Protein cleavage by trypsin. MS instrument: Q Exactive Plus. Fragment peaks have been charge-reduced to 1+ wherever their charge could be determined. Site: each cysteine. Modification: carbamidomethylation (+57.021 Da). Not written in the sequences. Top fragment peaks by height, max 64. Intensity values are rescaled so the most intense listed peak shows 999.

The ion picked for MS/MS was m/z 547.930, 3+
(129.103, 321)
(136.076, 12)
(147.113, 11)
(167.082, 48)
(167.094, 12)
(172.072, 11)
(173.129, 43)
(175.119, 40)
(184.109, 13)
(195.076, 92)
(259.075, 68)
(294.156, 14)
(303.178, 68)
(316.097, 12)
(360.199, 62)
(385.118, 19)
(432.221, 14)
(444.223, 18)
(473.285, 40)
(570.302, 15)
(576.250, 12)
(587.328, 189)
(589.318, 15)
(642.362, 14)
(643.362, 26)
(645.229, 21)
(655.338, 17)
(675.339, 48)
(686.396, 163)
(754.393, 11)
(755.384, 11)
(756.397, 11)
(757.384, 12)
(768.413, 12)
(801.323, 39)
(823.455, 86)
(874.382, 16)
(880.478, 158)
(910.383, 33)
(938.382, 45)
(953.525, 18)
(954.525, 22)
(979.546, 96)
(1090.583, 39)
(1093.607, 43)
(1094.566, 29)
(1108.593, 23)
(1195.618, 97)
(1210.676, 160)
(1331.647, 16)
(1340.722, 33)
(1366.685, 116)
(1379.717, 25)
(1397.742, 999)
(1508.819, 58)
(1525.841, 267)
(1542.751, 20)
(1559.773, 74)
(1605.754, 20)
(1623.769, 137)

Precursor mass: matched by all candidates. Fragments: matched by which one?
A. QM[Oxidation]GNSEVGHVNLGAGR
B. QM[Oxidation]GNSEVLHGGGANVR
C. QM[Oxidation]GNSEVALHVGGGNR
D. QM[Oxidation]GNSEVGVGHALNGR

Answer: A
How many b and y ions match? 13 for A, 7 for B, 7 for C and 8 for D.

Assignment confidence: confident
Interpreted peaks:
175.119,y1
259.075,b2-NH3
294.156,internal VGH
303.178,y3
316.097,b3-NH3
360.199,y4
473.285,y5
570.302,y6-NH3
576.250,b11-H2O++
587.328,y6
645.229,b6-H2O
655.338,y13++
675.339,y14-NH3++
686.396,y7
801.323,b8-H2O
823.455,y8
880.478,y9
938.382,b9-H2O
979.546,y10
1090.583,y11-H2O
1108.593,y11
1195.618,y12
1366.685,y14